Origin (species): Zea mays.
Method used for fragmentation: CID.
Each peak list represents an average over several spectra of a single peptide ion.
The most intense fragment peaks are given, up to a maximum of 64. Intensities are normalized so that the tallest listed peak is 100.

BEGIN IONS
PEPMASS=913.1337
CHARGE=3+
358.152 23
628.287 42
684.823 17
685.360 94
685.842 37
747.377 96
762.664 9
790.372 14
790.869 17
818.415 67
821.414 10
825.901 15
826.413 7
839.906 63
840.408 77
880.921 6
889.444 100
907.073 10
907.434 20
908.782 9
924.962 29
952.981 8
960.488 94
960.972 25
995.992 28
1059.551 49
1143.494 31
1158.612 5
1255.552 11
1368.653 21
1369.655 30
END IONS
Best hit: AFPHIDC[+57.0215]SVLDLPNVVAAAPTSTDVK 0.90
PTMs: carbamidomethylation on C7
Chemical formula: C121H193N31O39S
Theoretical neutral mass: 2736.3793 Da
Intensity explained: 83%
Bonds covered: 8 of 25
What each peak is: b11²⁺ (628.29), b12²⁺ (684.82), y14²⁺ (685.36), y7 (747.38), b14²⁺ (790.37), b14²⁺ iso1 (790.87), y8 (818.42), b15²⁺ (839.91), b15²⁺ iso1 (840.41), b16-NH3²⁺ (880.92), y9 (889.44), precursor-NH3³⁺ (907.43), b17²⁺ (924.96), y10 (960.49), b19²⁺ (995.99), y11 (1059.55), y12 (1158.61), b11 (1255.55), b12 (1368.65), b12 iso1 (1369.66)